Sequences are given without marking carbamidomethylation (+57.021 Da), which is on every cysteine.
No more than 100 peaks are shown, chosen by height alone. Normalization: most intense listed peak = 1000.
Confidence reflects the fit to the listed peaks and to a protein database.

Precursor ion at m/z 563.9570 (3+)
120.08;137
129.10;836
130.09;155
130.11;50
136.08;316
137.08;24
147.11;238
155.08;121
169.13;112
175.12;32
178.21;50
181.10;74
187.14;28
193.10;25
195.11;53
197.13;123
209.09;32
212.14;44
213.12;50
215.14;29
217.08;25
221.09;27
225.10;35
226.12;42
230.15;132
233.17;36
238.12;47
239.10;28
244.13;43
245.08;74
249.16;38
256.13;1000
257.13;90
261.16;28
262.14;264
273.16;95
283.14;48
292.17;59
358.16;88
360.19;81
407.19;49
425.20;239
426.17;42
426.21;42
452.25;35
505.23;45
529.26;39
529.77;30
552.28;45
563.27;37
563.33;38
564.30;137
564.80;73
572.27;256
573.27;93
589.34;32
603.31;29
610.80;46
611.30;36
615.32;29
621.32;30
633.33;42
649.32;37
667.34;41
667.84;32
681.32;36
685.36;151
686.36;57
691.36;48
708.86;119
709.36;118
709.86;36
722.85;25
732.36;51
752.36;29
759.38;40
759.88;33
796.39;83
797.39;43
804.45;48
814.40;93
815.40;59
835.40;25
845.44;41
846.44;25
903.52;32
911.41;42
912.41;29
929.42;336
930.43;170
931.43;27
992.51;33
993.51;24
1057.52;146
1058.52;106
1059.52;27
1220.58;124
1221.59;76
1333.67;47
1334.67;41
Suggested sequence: unidentified

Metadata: The biological material was derived from Borreliella burgdorferi. Sample conditions: run type: fraction series; strain: B31-5A4; extract: total proteome, high pH reversed-phase fractionation; fraction: fraction 3.